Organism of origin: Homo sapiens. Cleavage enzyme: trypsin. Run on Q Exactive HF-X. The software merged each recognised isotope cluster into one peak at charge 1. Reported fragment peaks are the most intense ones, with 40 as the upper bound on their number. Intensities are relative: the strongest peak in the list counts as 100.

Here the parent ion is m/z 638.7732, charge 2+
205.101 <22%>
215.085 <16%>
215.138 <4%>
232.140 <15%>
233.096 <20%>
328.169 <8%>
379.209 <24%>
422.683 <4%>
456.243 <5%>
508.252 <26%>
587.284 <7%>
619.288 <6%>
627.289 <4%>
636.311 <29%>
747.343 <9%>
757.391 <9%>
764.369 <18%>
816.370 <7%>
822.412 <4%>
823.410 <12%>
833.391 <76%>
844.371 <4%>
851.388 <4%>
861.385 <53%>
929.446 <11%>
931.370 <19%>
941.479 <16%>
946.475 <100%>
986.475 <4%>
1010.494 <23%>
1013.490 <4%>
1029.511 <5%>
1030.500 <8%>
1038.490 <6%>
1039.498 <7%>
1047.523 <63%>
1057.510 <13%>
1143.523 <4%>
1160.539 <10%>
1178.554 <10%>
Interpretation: MTIS[Phospho]QQEFGR - 99%
Mods: phosphorylation on S4 | Formula: C50H82N15O20PS | Intensity explained: 66% | Backbone bonds with an ion: 7 of 9 | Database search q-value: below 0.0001 | Protein: 26S proteasome non-ATPase regulatory subunit 4 (PSMD4, P55036) | Residues: 263-272 | Neutral mass: 1275.532 Da
What each peak is:
946.475 → y8-H3PO4
833.391 → y7-H3PO4
1047.523 → y9-H3PO4
636.311 → y5
508.252 → y4
379.209 → y3
205.101 → a2
233.096 → b2
931.370 → y7
764.369 → y6
215.085 → b2-H2O
232.140 → y2
747.343 → y6-NH3
328.169 → b3-H2O
619.288 → y5-NH3
215.138 → int(TI)